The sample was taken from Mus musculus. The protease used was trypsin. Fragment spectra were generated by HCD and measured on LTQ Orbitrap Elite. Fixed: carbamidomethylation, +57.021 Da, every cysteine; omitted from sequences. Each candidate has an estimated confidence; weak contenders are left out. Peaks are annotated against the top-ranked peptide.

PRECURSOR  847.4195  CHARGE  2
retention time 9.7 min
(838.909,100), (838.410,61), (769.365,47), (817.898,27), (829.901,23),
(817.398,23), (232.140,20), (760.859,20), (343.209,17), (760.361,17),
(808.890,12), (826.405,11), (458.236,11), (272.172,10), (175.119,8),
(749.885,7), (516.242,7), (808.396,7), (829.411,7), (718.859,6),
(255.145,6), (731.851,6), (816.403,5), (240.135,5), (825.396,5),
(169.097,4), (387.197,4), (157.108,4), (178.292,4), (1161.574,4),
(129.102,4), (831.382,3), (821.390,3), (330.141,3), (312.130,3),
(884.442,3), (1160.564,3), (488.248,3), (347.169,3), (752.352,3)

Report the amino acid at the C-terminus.
Arginine, written R.

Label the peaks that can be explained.
y1 +R (175.12), y2 +G (232.14), y3 +D (347.17), y14²⁺ (769.37), b3 +RTE (387.20), b4 +E (516.24), b8 (884.44), b13²⁺ (731.85), b14²⁺ +G (760.36), y1-H2O (157.11), y3-NH3 (330.14), y11-NH3 (1161.57), y14-NH3²⁺ (760.86), a4 (488.25), precursor-H2O²⁺ (838.41), precursor-NH3²⁺ (838.91)

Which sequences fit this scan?
- RTEEGPTLSYGRDGR (confidence 99%)

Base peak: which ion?
m/z 838.909, ion precursor-NH3²⁺, the whole peptide after loss of ammonia.